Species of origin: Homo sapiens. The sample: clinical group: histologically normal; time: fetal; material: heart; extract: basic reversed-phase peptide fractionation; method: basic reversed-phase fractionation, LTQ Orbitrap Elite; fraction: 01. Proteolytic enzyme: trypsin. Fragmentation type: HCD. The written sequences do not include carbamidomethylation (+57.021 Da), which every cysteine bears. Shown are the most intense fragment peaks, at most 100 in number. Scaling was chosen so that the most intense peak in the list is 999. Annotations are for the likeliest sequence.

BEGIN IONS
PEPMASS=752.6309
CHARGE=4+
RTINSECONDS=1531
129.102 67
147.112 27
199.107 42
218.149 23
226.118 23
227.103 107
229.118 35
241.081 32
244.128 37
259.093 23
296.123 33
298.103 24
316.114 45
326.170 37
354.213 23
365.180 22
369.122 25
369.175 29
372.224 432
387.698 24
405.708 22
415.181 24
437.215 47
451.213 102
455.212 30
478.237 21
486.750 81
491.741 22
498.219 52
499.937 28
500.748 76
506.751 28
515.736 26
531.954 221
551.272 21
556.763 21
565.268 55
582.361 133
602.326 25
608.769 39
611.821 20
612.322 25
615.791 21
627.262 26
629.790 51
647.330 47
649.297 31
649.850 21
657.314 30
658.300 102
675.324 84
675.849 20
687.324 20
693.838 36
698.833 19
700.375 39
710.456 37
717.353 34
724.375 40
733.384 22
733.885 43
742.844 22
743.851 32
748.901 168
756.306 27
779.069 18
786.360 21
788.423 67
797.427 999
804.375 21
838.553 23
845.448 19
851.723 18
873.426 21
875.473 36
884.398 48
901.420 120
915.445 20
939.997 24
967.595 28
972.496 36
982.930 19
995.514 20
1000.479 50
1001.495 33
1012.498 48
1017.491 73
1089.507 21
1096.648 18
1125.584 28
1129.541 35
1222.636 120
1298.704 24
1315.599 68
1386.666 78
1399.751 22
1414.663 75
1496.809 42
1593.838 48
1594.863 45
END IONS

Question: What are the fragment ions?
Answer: 797.427 y15++, 372.224 y4, 531.954 y15+++, 748.901 y14++, 582.361 y6, 901.420 b7, 227.103 int(PE), 451.213 b7++, 658.300 b11++, 675.324 b5, 1386.666 b25-H2O++, 500.748 b8++, 1414.663 b12, 1315.599 b11, 129.102 y1-H2O, 788.423 y15-H2O++, 565.268 b9++, 498.219 int(PPTSD), 629.790 b10++, 1000.479 b8, 884.398 b7-NH3, 1593.838 y15, 647.330 a5, 316.114 int(EEG), 199.107 int(TP), 700.375 y13++, 326.170 int(PEV), 710.456 y7, 972.496 a8, 875.473 y17++, 229.118 int(EV), 241.081 int(EE-H2O), 649.297 b11-H2O++, 455.212 int(PEVE), 657.314 b5-H2O, 967.595 y9, 147.112 y1, 627.262 int(PPTSDE), 939.997 y18++, 298.103 int(EEG-H2O), 415.181 int(VEEG), 1298.704 y12, 354.213 y4-H2O, 218.149 y2, 259.093 int(EE), 838.553 y8, 226.118 int(PGA), 491.741 b8-H2O++, 1399.751 y13, 873.426 a7, 649.850 y12++, 995.514 y19-H2O++, 698.833 b12-H2O++

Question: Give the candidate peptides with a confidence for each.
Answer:
1. RKECTPEVEEGVPPTSDEEKKPIPGAK (prob. 0.99)

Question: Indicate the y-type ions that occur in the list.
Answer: y1, y2, y4, y6, y7, y8, y9, y12, y13, y14, y15, y17 and y18.

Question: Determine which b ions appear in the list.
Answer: b5, b7, b8, b9, b10, b11 and b12.